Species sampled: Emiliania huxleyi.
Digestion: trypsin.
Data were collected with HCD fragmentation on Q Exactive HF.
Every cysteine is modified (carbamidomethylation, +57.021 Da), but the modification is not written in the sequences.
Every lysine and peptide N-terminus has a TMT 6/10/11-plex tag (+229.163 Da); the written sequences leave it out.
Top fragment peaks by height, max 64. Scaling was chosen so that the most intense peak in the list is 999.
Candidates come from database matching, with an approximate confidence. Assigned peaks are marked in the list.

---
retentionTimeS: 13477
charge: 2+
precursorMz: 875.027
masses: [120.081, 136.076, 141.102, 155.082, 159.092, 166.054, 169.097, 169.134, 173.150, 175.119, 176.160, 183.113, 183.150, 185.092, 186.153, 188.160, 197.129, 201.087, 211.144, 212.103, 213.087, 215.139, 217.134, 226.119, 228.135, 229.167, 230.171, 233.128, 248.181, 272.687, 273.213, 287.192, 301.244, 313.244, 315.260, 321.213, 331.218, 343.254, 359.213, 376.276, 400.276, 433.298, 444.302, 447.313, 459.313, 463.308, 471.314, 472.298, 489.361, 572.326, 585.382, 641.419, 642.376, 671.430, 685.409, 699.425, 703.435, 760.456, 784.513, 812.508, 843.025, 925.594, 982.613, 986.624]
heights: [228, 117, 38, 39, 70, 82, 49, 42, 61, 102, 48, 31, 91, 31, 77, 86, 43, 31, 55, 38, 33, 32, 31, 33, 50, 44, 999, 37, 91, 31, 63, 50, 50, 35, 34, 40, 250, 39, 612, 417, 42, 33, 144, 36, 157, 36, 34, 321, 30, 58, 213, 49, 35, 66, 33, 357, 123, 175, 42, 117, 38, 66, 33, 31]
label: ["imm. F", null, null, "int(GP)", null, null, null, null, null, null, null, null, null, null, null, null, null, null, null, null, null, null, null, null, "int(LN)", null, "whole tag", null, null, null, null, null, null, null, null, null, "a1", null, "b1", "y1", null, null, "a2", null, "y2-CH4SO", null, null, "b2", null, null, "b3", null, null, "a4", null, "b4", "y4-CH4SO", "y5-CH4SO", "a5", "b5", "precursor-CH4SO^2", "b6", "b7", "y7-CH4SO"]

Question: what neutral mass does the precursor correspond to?
Mass (neutral) 1748.039 Da, computed as (m/z − 1.00728) × 2.

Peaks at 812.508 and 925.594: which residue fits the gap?
The observed gap, 113.086, agrees with the residue mass of leucine or isoleucine (L/I), 113.084.

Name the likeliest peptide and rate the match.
{"EILNILGPFM[Oxidation]K": "99%"}